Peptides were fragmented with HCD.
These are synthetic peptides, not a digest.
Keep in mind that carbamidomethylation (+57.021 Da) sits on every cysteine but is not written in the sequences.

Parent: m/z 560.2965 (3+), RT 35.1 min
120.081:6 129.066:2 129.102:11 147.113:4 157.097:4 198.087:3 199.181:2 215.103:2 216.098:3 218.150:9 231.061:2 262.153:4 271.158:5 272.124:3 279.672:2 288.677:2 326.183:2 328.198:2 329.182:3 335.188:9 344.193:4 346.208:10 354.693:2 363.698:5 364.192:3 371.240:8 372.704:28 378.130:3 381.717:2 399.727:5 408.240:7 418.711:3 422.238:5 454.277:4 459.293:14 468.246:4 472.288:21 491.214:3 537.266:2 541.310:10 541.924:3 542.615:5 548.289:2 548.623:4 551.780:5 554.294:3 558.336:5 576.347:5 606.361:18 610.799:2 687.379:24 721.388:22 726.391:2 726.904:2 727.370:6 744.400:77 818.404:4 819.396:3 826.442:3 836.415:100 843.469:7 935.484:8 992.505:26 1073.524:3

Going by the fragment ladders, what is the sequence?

The precursor at m/z 560.2965 with charge 3+ has a neutral mass of 1677.868 Da.

Reading the y ions from the C-terminus, with water plus a proton (19.018) as the start:
y1 147.113: +128.095 = K
y2 218.150: +71.037 = A
y3 346.208: +128.058 = Q
y4 459.293: +113.085 = L/I
y5 606.361: +147.068 = F
y6 721.388: +115.027 = D
y7 836.415: +115.027 = D
y8 935.484: +99.069 = V
y9 992.505: +57.021 = G
End of the y ladder to MH+: 686.37 = residues left unassigned

b series from the N-terminal end, starting value H+ (1.007):
b 371.240: +370.233 = residues left unassigned
b 472.288: +101.048 = T
b 687.379: +215.091 = perhaps N + T, or Q + S (order unknown)
b 744.400: +57.021 = G
b 843.469: +99.069 = V
b 1073.524: +230.055 = a mass that would fit D + D

Together the steps give [gap 370.233]T[gap 215.091]GVDDFLQAK, with each open stretch written as its mass. Leu and Ile weigh the same, so both are written L.

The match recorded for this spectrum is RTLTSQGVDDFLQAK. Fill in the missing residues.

370.233 = RTL (calculated 370.233)
215.091 = SQ (calculated 215.091)
Its calculated mass is 1677.869 Da, and the precursor gives 1677.868.

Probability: 0.99
Assigned peaks:
mz,ion
120.081,F immonium
129.102,y1-H2O+
147.113,y1+
157.097,internal-GV
198.087,internal-SQ-H2O
215.103,internal-VD
216.098,internal-SQ
218.150,y2+
231.061,internal-DD
271.158,b5-H2O++
272.124,internal-GVD
328.198,y3-H2O+
329.182,y3-NH3+
335.188,b6-H2O++
344.193,b6++
346.208,y3+
363.698,b7-H2O++
364.192,b7-NH3++
371.240,b3+
372.704,b7++
378.130,internal-DDF
418.711,y7++
422.238,b8++
454.277,b4-H2O+
459.293,y4+
468.246,y8++
472.288,b4+
491.214,internal-DDFL
537.266,b10++
541.310,b5-H2O+
551.780,y10-H2O++
554.294,parent-H2O+++
606.361,y5+
610.799,b11++
687.379,b6+
721.388,y6+
726.391,b7-H2O+
727.370,b7-NH3+
744.400,b7+
818.404,y7-H2O+
819.396,y7-NH3+
826.442,b8-NH3+
836.415,y7+
843.469,b8+
935.484,y8+
992.505,y9+
1073.524,b10+